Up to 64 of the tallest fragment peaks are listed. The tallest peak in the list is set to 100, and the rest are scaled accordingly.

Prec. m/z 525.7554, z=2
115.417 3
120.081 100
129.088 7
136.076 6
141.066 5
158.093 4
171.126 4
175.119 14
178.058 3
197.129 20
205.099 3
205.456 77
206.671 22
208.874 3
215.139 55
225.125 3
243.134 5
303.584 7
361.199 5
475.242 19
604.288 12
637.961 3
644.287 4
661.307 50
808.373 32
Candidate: ELFGENWR
How sure: confident
PTMs: none
Elemental formula: C48H67N13O14
Bond coverage: 6 of 7
Protein: Replication factor C small subunit (rfcS, Q8U4J3)
Residues: 594-601
Organism: Pyrococcus furiosus
Neutral mass: 1049.496 Da
Fragment ions:
120.081	imm F
158.093	y1-17
175.119	y1
205.099	int(FG)
215.139	a2
225.125	b2-18
243.134	b2
361.199	y2
475.242	y3
604.288	y4
661.307	y5
808.373	y6

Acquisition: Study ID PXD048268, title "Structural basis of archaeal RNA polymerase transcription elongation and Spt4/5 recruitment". The sample under study is from Pyrococcus furiosus. Sample details: material: His-tag affinity eluate from cell lysate; genotype: His-tagged rpoD (RNA polymerase subunit D); treatment: pulldown bait: His-tagged RNA polymerase; time: 12 hours growth; medium: half-strength SME with yeast extract, peptone, pyruvate; setting: 95 °C, anaerobic. The peptides result from digestion with trypsin. Instrument for these spectra: Q Exactive HF.